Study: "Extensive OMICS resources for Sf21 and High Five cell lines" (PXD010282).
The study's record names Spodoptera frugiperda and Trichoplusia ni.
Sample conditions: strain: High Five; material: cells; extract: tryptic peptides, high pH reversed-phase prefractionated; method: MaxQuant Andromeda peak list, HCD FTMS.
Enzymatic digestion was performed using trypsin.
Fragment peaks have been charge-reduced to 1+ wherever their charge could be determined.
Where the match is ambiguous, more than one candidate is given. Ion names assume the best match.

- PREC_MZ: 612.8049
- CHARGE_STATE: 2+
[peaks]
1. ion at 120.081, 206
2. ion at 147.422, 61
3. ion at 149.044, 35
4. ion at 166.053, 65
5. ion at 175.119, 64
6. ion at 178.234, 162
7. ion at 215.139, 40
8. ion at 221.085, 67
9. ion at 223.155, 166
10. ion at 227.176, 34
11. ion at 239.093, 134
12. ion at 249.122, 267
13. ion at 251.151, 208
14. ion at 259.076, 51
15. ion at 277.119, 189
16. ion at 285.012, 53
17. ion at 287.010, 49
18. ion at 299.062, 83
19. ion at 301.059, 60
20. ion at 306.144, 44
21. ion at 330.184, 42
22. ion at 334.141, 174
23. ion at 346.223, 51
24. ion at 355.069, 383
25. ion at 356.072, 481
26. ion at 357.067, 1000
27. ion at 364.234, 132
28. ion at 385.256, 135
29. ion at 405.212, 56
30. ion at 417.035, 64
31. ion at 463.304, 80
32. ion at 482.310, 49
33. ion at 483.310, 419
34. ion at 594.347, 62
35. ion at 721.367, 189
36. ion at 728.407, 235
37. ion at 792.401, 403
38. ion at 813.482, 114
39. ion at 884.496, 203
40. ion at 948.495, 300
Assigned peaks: 175.119 -> y1; 721.367 -> y6; 792.401 -> y7; 948.495 -> y9; 277.119 -> b2; 334.141 -> b3; 728.407 -> y7-CH4SO; 884.496 -> y9-CH4SO; 249.122 -> a2; 306.144 -> a3; 120.081 -> imm. F
Possible peptides:
* FEGVATLM(ox)QGR	0.99
Modified residues: oxidation on M8; Elemental formula: C52H85N15O17S; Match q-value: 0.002; Order not fixed by the main ion series: F1-E2, T6-G10